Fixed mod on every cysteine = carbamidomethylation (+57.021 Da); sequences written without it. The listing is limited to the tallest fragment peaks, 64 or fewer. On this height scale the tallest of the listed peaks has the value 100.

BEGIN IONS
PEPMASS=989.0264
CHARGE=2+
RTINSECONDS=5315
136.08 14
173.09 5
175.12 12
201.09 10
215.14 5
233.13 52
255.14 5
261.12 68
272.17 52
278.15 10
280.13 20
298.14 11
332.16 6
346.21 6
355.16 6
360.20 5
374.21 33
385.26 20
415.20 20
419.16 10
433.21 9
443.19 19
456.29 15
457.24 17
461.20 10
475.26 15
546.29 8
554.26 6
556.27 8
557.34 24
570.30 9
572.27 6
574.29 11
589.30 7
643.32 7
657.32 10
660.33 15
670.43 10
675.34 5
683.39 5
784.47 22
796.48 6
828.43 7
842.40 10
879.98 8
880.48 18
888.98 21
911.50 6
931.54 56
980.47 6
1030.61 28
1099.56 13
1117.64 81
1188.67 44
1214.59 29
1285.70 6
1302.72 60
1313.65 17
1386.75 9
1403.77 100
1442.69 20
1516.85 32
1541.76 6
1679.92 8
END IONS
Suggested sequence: EAPYLTNASVFNLTALPR
Confidence: 0.99
Elemental formula: C90H141N23O27
Precursor error: +0.8 ppm
Explained intensity: 82%
Bonds covered: 16 of 17
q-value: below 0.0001
Source protein: Mercuric reductase A (Esi_0098_0083, D7G9I3)
Position in protein: 70-87
Species: Ectocarpus siliculosus
Order not fixed by the main ion series: E1-A2
Fragment assignments: 175.12: y1, 272.17: y2, 385.26: y3, 456.29: y4, 557.34: y5, 670.43: y6, 784.47: y7, 931.54: y8, 1030.61: y9, 1117.64: y10, 1188.67: y11, 1302.72: y12, 1403.77: y13, 1516.85: y14, 1679.92: y15, 888.98: y16++, 201.09: b2, 298.14: b3, 461.20: b4, 574.29: b5, 675.34: b6, 255.14: y2-NH3, 1285.70: y12-NH3, 1386.75: y13-NH3, 879.98: y16-H2O++, 880.48: y16-NH3++, 280.13: b3-H2O, 443.19: b4-H2O, 556.27: b5-H2O, 657.32: b6-H2O, 842.40: b8-H2O, 173.09: a2, 433.21: a4, 546.29: a5, 215.14: int LT, 233.13: int PY-CO, 261.12: int PY, 332.16: int APY, 374.21: int PYL, 475.26: int PYLT, 589.30: int PYLTN, 660.33: int PYLTNA, 136.08: immonium Y

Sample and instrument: Sample organism: Ectocarpus siliculosus. Conditions of this sample: strain: Ec32; material: histones from isolated nuclei; extract: acid-extracted histones, SDS-PAGE gel band, protease digest. The proteins had been digested by trypsin. Instrument: Q Exactive HF-X (fragmentation by HCD).